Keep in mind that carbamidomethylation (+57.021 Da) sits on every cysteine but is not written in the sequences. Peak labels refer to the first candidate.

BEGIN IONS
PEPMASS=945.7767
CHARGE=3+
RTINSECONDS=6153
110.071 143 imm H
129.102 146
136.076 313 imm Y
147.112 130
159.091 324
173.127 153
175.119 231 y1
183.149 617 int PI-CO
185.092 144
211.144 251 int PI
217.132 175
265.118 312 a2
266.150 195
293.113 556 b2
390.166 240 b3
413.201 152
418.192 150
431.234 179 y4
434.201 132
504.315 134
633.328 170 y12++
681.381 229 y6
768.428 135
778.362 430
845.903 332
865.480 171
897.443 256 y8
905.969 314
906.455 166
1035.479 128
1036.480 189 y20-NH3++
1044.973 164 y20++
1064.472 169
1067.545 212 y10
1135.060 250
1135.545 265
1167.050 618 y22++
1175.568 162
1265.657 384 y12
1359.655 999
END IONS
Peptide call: YEPIPFSASM(ox)NESTPTGITDHIAQGR 0.90
Modified residues: oxidation on M10
Elemental formula: C122H187N33O43S
Calculated mass: 2834.3181 Da
Matched intensity: 49%
Bond coverage: 10 of 25
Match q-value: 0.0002
Protein match: Isoform 3 of OCIA domain-containing protein 1 (Ociad1, Q9CRD0-3)
Observed mass: 2834.308 Da

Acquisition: The biological material was derived from Mus musculus. Sample conditions: genotype: wild type; material: skeletal muscle; extract: integral membrane fraction (carbonate-extracted); time: adult. The proteins were cleaved with trypsin.